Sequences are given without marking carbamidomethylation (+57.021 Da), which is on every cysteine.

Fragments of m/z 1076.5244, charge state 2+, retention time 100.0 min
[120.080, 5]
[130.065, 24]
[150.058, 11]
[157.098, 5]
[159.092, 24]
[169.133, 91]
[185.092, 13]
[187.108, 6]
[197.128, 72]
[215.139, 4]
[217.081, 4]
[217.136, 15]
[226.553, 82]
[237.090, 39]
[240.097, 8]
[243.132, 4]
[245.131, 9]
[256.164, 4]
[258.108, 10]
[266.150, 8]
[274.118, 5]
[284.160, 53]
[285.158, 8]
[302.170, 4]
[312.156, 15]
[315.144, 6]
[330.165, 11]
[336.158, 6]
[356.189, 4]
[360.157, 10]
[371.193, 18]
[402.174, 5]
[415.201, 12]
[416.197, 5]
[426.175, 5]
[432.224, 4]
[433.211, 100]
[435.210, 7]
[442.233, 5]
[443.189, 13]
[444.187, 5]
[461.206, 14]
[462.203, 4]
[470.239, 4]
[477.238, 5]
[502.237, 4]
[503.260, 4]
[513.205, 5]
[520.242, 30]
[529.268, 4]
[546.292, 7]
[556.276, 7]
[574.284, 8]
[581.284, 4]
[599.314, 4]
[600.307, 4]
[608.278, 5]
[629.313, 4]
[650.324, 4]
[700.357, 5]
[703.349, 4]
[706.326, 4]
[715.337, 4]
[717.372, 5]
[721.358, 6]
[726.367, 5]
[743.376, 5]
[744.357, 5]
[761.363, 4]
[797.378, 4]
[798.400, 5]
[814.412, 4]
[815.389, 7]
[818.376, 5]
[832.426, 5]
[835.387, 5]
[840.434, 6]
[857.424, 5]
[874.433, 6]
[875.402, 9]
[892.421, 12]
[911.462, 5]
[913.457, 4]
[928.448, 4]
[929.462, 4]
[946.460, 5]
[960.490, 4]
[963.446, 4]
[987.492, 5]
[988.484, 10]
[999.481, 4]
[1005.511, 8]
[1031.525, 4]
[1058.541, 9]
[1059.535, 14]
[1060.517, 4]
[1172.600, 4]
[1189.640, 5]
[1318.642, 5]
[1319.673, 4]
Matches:
1. MIDTLFNGLAIEQWSPVSM	very strong, 99%
Modifications: none
Mass error: -1.8 ppm
Matched intensity: 46%
Cleavages seen: 13 of 18
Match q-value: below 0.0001
Source protein: ABC-type dipeptide transport system, periplasmic component (Ferpe_1837, H9UEE5)
Position in protein: 339-357
Protein's organism: Fervidobacterium pennivorans
Ions assigned:
120.080  imm(F)
150.058  y1
159.092  imm(W)
217.136  a2
237.090  y2
245.131  b2
266.150  SPV-H2O internal
284.160  SPV internal
312.156  IDT-H2O internal
330.165  IDT internal
336.158  y3
360.157  b3
371.193  IEQ internal
402.174  QWS internal
415.201  y4-H2O
426.175  EQW-H2O internal
432.224  LFNG internal
433.211  y4
444.187  EQW internal
461.206  b4
470.239  WSPV internal
502.237  y5-H2O
520.242  y5
546.292  a5
556.276  b5-H2O
574.284  b5
703.349  b6-H2O
706.326  y6
721.358  b6
818.376  b7-NH3
875.402  b8-NH3
892.421  b8
987.492  b9-H2O
988.484  b9-NH3
1005.511  b9
1058.541  b10-H2O
1172.600  b11-NH3

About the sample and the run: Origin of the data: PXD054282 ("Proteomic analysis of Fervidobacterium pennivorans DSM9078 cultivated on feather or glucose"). Sample origin: Fervidobacterium pennivorans DSM 9078. The sample: strain: DSM 9078; genome: CP003260. The proteins were cleaved with trypsin. Spectrometer: Orbitrap Exploris 480.